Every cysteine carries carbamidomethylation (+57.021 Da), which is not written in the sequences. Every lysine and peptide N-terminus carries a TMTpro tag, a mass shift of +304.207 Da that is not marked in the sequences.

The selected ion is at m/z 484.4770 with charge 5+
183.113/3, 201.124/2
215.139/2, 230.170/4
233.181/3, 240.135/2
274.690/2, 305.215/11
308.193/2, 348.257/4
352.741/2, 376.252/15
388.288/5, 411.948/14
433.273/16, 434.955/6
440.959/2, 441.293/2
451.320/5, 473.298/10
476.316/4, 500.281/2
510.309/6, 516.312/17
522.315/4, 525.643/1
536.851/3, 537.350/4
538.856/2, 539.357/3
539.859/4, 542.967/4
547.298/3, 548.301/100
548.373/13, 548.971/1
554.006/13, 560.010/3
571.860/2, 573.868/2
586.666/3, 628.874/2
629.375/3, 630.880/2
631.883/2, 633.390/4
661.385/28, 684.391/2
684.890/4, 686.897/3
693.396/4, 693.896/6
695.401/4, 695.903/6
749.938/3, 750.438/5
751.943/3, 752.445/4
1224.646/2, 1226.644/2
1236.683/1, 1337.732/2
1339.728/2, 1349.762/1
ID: AGDLLEDS(+79.97)PKRPK 99%
Elemental formula: C85[13C]21H180N21[15N]6O33P
Calculated monoisotopic mass: 2417.3501 Da
Mass error: -0.6 ppm
Intensity explained: 54%
Bond coverage: 9 of 12
From protein: Hepatoma-derived growth factor (HDGF, P51858)
Protein's organism: Homo sapiens
Measured neutral mass: 2417.349 Da
Residues the ladder does not order: E6-S8, P9-K10
Peak annotations:
  548.301 b3
  661.385 b4
  433.273 b2
  376.252 b1
  411.948 y5(3+)
  548.373 y2
  305.215 intact tag
  451.320 y1
  348.257 a1
  633.390 a4
  586.666 y9(3+)
  352.741 y3(2+)
  274.690 y2(2+)
  548.971 y8(3+)

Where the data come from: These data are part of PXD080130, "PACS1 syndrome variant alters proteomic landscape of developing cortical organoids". This sample is of Homo sapiens origin. The sample was digested using trypsin. Spectra were recorded on Orbitrap Fusion Lumos using HCD fragmentation.